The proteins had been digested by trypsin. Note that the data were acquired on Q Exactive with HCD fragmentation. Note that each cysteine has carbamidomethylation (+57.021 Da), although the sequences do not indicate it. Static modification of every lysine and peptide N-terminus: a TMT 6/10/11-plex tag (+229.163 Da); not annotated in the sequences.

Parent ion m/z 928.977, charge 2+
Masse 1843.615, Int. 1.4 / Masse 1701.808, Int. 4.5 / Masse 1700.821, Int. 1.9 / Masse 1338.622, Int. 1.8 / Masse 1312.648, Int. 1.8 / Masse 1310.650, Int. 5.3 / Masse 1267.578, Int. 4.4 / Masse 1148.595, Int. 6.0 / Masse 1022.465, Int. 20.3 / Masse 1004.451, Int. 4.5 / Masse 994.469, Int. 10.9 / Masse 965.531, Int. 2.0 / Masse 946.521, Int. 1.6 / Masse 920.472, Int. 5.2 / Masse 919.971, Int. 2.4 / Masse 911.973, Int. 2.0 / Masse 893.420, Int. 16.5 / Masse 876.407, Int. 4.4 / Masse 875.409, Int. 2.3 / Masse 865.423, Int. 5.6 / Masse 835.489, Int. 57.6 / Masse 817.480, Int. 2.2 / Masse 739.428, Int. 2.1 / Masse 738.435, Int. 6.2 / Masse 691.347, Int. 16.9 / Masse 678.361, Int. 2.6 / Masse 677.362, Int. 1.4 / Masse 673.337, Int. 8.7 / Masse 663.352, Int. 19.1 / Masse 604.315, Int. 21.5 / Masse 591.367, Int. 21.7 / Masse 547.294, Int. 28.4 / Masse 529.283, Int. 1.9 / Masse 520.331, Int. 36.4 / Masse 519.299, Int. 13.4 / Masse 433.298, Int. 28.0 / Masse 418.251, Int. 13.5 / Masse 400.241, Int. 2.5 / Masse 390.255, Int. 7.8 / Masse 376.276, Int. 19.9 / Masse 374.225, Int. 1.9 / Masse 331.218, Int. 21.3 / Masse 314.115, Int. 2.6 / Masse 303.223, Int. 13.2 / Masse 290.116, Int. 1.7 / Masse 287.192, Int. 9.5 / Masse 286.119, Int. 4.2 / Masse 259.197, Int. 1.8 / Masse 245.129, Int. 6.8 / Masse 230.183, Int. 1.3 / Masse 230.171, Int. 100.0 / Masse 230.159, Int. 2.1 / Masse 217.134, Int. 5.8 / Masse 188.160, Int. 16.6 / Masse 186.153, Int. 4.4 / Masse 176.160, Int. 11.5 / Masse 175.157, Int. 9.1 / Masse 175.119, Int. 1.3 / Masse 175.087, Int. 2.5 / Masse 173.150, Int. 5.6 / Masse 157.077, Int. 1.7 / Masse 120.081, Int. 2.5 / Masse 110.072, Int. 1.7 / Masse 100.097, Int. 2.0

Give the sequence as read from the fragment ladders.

The precursor appears at m/z 928.977 with charge 2+; its neutral mass is 1855.939 Da.

Reading from the C-terminal end, the y series starts at water plus a proton (19.018):
y1 376.276: +357.258 = K(+229.16)
y2 433.298: +57.022 = G
y3 520.331: +87.033 = S
y4 591.367: +71.036 = A
y5 738.435: +147.068 = F
y6 835.489: +97.054 = P
y(n) 1310.650: +475.161 = residues left unassigned
MH+ exceeds the last y ion by 546.30, corresponding to a gap, perhaps M + W, after taking off the terminal +229.16

b-ion ladder, read starting at the N-terminus, from a single proton (1.007):
b1 331.218: +330.211 = T with the terminal +229.16
b2 418.251: +87.033 = S
b3 547.294: +129.043 = E
b4 604.315: +57.021 = G
b5 691.347: +87.032 = S
b(n) 893.420: +202.073 = a gap, perhaps A + M, or D + S
b(n) 1022.465: +129.045 = E

Partial sequence: TSEGS<202.073>EPFASGK.

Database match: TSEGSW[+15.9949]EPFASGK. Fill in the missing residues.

W[+15.9949] accounts for the 202.073 gap (calc. 202.074).
The whole peptide comes to 1855.936 Da, against 1855.939 measured.

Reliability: 0.90
Peak labels: {"cleaved tag": 230.171, "y6": 835.489, "y3": 520.331, "b3": 547.294, "y2": 433.298, "y4": 591.367, "b4": 604.315, "b1": 331.218, "b7": 1022.465, "y1": 376.276, "a5": 663.352, "b5": 691.347, "b6": 893.420, "b2": 418.251, "a3": 519.299, "a1": 303.223, "a7": 994.469, "b5-H2O": 673.337, "a2": 390.255, "int. PF": 245.129, "y5": 738.435, "y8-H2O": 1148.595, "int. PF-CO": 217.134, "a6": 865.423, "y10": 1310.650, "b7-H2O": 1004.451, "immonium F": 120.081, "b2-H2O": 400.241, "p-H2O++": 919.971, "b6-H2O": 875.409, "y6-H2O": 817.480, "b3-H2O": 529.283, "int. SW[+15.9949]": 290.116, "y7-H2O": 946.521}